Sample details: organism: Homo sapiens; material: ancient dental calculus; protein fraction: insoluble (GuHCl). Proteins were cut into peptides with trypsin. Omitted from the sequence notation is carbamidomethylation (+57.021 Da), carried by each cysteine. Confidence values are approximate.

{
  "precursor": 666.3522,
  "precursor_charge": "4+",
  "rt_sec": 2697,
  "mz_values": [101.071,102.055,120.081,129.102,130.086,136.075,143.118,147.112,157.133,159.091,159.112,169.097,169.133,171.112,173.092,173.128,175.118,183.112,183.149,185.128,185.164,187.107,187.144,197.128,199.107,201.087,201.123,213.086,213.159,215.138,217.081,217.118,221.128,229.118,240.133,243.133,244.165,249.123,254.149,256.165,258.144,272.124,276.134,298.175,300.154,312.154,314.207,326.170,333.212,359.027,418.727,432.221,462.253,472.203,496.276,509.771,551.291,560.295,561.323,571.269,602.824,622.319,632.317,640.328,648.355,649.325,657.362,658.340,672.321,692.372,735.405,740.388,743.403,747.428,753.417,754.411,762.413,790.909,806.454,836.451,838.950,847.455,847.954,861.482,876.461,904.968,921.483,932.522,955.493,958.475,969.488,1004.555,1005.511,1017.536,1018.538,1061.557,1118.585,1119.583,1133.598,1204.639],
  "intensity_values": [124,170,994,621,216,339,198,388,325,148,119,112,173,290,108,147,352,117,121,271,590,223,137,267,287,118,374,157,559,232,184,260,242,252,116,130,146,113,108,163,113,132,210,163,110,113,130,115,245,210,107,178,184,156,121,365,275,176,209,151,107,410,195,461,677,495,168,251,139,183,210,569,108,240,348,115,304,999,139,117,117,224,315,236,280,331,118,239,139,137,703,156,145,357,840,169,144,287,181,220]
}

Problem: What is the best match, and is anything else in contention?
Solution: VPTPTGSLTDLTFQAEKEVSVESVK
Confidence: 98%

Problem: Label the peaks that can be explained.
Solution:
  790.909 y14^2
  120.081 imm F
  969.488 b10
  648.355 y6
  129.102 y1-18
  740.388 y13^2
  640.328 b7
  622.319 b7-18
  147.112 y1
  753.417 b8
  904.968 y16^2
  847.954 y15^2+i
  876.461 y8
  197.128 b2
  658.340 y12-17^2
  333.212 y3
  747.428 y7
  847.455 y15^2
  1204.639 y11
  130.086 y1-17
  735.405 b8-18
  561.323 y5
  462.253 y4
  1133.598 y10
  169.133 a2
  102.055 imm E
  298.175 b3
  1004.555 y9
  955.493 y17^2
  958.475 b18^2
  101.071 imm Q
  496.276 b5
  836.451 b9-18
  240.133 GSL-18 internal
  258.144 GSL internal
  300.154 TPT internal
  602.824 y11^2

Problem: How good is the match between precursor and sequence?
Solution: We calculate m/z 666.3510, so the error is +1.8 ppm.

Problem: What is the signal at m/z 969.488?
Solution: Assignment for m/z 969.488: b10, i.e. the first 10 residues (VPTPTGSLTD), charge 1+.